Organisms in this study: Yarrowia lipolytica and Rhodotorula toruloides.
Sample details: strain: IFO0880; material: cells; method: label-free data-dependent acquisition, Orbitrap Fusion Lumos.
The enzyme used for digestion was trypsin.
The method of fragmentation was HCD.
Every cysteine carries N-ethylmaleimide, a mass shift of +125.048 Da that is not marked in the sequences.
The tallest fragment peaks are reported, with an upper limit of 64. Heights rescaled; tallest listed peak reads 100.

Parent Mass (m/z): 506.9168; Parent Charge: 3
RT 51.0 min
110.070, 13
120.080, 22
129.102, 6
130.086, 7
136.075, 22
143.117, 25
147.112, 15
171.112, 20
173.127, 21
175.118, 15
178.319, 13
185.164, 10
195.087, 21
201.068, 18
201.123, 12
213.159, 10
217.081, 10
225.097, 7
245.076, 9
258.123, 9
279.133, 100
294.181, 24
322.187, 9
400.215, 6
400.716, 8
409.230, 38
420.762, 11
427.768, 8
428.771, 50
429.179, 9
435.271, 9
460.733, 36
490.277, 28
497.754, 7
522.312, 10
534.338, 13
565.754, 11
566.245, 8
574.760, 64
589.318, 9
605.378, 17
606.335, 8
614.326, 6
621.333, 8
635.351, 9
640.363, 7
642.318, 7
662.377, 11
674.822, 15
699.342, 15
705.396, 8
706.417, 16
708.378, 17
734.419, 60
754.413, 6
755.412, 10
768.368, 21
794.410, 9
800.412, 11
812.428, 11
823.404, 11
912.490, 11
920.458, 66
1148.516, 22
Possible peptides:
1) VASICPDGELPHR [50%]
2) VASLCPDGELPHR [50%]
Mass alone cannot separate the I and L versions.
Precursor neutral mass: 1517.729 Da
Marked peaks (best match):
H immonium	110.070
a2	143.117
b2	171.112
y1	175.118
y3	409.230
internal SIC	429.179
y8(2+)	460.733
y4	522.312
y9-H2O(2+)	565.754
y9-NH3(2+)	566.245
y9(2+)	574.760
y11(2+)	674.822
y6	708.378
y7	823.404
y8	920.458
y9	1148.516